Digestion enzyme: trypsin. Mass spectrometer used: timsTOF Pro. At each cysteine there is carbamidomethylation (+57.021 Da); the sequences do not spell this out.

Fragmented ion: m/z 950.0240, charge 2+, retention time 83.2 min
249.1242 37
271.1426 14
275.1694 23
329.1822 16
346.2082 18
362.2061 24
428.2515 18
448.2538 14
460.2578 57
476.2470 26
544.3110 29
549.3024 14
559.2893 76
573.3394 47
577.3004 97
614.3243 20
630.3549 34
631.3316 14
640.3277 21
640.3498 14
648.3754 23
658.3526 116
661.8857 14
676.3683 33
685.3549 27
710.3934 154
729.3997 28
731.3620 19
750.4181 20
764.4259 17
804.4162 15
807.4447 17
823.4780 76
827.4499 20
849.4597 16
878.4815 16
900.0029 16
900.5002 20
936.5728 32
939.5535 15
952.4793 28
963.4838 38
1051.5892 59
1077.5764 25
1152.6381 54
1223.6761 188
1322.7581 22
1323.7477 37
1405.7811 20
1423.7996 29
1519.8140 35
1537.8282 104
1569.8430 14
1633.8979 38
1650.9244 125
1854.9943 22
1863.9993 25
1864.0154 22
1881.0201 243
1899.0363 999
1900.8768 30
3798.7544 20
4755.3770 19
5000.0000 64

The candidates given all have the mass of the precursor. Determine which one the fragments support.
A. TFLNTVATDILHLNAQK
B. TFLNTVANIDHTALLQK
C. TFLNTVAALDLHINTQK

Candidate A. Number of matched b and y ions: 21 for A, 13 for B and 13 for C.

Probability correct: 99%
Peak identities: b2 249.1242, y2 275.1694, y3-NH3 329.1822, y3 346.2082, b3 362.2061, LNTV internal 428.2515, a4 448.2538, y4 460.2578, b4 476.2470, a5 549.3024, b5-H2O 559.2893, y5 573.3394, b5 577.3004, a6 648.3754, b6-H2O 658.3526, y12++ 661.8857, b6 676.3683, y6 710.3934, b7-H2O 729.3997, b15-NH3++ 804.4162, y7 823.4780, y8 936.5728, b9 963.4838, y9 1051.5892, y10 1152.6381, y11 1223.6761, y12 1322.7581, y13-H2O 1405.7811, y13 1423.7996, y14-H2O 1519.8140, y14 1537.8282, y15-NH3 1633.8979, y15 1650.9244, parent 1899.0363